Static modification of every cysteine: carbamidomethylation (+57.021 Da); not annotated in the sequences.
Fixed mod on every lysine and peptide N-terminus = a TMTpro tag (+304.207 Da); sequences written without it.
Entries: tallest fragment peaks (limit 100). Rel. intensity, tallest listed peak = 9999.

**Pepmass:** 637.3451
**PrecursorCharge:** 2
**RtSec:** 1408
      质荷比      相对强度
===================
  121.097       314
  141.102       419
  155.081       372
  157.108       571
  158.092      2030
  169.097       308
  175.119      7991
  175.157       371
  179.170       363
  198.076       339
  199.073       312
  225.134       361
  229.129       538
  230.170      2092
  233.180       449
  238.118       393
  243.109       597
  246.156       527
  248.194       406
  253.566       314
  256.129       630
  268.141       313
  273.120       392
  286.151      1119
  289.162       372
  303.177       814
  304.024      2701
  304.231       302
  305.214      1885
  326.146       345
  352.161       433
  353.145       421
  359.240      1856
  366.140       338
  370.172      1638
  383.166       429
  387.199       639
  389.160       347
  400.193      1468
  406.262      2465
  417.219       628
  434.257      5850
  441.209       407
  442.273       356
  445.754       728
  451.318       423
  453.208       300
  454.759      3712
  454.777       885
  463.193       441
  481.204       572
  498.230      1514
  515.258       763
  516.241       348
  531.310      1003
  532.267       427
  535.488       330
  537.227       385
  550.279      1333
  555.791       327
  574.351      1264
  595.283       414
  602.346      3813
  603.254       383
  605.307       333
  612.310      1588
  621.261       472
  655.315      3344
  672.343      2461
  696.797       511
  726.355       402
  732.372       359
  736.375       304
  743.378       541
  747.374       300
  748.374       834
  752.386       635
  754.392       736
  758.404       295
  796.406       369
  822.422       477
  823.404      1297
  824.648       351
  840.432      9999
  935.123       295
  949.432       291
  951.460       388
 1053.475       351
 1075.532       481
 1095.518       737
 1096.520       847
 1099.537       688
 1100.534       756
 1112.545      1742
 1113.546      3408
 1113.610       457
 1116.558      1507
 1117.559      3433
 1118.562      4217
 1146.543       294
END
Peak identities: {"175.119": "y1 +R", "303.177": "y2 +Q", "417.219": "y3 +N", "672.343": "y6 +PGT", "743.378": "y7 +A", "840.432": "y8 +P", "434.257": "b1 +E", "531.310": "b2 +P", "602.346": "b3 +A", "157.108": "y1-H2O", "158.092": "y1-NH3", "286.151": "y2-NH3", "400.193": "y3-NH3", "655.315": "y6-NH3", "726.355": "y7-NH3", "822.422": "y8-H2O", "823.404": "y8-NH3", "406.262": "a1", "574.351": "a3", "141.102": "internal PA-CO", "155.081": "internal PG", "169.097": "internal PA", "238.118": "internal PGT-H2O", "243.109": "internal NQ", "256.129": "internal PGT", "273.120": "internal GTN", "370.172": "internal PGTN", "498.230": "internal PGTNQ", "305.214": "intact tag"}
ID: EPAPGTNQR
Confidence: 99%
Modified residues: only the fixed ones; Theoretical neutral mass: 1272.6747 Da; Precursor mass error: +0.7 ppm; Matched intensity: 51%; Bonds covered: 6 of 8

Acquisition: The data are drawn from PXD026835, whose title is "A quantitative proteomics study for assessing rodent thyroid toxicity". Organism of origin: Rattus norvegicus. Sample conditions: strain: Wistar (RjHan:WI), male; material: liver; fraction: 2. Protease: trypsin. Mass spectrometer: Q Exactive HF. Fragmentation method: HCD.